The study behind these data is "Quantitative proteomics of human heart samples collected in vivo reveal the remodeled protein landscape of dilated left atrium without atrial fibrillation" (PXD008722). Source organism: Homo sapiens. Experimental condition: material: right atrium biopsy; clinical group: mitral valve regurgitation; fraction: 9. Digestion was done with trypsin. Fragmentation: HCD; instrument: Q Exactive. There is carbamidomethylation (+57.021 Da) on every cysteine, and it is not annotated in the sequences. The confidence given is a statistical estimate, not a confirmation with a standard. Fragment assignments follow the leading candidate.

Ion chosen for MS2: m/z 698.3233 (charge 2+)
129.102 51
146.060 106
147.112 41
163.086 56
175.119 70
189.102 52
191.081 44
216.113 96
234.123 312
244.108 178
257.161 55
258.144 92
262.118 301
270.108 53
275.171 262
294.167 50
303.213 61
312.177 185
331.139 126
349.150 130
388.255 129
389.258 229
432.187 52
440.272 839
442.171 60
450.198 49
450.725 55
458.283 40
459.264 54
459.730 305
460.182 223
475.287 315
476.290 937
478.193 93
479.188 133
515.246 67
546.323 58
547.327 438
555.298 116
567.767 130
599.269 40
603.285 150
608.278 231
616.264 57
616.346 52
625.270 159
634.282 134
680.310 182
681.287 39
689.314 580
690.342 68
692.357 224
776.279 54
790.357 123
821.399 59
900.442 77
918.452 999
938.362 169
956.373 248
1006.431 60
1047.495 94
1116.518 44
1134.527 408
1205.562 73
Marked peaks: 129.102: y(1)-H2O; 147.112: y(1); 163.086: a(1); 234.123: a(2); 244.108: b(2)-H2O; 262.118: b(2); 294.167: HR internal; 303.213: y(2); 331.139: b(3)-H2O; 349.150: b(3); 440.272: y(3); 450.198: a(4); 450.725: y(7)-H2O^2; 459.730: y(7)^2; 460.182: b(4)-H2O; 478.193: b(4); 479.188: PEHD internal; 515.246: y(8)-H2O^2; 555.298: y(4); 567.767: y(9)^2; 603.285: y(10)^2; 616.264: b(10)-H2O^2; 625.270: b(10)^2; 689.314: precursor-H2O^2; 692.357: y(5); 821.399: y(6); 900.442: y(7)-H2O; 918.452: y(7); 938.362: b(8)-H2O; 956.373: b(8); 1047.495: y(8); 1116.518: y(9)-H2O; 1134.527: y(9); 1205.562: y(10)
Interpretation: W(+3.99)ASEPEHDHRK (90%)
Elemental formula: C59H86N20O20
Bonds covered: 10 of 10
Order not shown by the fragments: none